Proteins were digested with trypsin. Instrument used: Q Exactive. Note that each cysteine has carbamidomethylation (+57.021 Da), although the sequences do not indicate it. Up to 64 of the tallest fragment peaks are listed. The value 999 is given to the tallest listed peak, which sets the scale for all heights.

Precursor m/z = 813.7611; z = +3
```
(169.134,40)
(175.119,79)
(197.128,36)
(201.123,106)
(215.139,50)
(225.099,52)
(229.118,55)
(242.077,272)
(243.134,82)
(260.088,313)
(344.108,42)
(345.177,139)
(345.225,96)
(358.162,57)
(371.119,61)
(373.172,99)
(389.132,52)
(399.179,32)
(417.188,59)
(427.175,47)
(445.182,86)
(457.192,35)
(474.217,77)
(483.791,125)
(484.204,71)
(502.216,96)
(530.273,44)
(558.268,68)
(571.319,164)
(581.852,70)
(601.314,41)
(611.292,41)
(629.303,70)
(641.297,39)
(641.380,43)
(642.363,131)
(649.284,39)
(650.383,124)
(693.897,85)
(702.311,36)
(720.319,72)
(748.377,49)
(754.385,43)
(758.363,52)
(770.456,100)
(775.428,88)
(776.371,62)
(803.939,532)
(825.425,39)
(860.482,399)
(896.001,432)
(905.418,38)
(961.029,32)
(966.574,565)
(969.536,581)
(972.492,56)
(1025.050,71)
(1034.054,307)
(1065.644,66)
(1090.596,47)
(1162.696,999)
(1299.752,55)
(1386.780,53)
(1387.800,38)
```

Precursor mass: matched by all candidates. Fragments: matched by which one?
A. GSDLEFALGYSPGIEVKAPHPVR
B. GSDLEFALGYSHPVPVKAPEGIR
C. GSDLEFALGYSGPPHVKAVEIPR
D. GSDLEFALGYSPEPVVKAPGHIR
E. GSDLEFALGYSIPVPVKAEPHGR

GSDLEFALGYSHPVPVKAPEGIR, labeled B.

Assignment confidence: 99%
Labelled peaks: 175.119 y1, 345.225 y3, 571.319 y5, 642.363 y6, 770.456 y7, 966.574 y9, 483.791 y9++, 1065.644 y10, 1162.696 y11, 581.852 y11++, 1299.752 y12, 650.383 y12++, 1386.780 y13, 693.897 y13++, 775.428 y14++, 803.939 y15++, 860.482 y16++, 896.001 y17++, 969.536 y18++, 1034.054 y19++, 1090.596 y20++, 260.088 b3, 373.172 b4, 502.216 b5, 649.284 b6, 720.319 b7, 641.380 y12-H2O++, 961.029 y18-NH3++, 1025.050 y19-H2O++, 242.077 b3-H2O, 484.204 b5-H2O, 702.311 b7-H2O, 345.177 a4, 474.217 a5, 169.134 int(PV-CO), 197.128 int(PV), 201.123 int(DL-CO), 215.139 int(LE-CO), 225.099 int(SH), 229.118 int(DL), 243.134 int(LE), 358.162 int(DLE), 445.182 int(GYSH)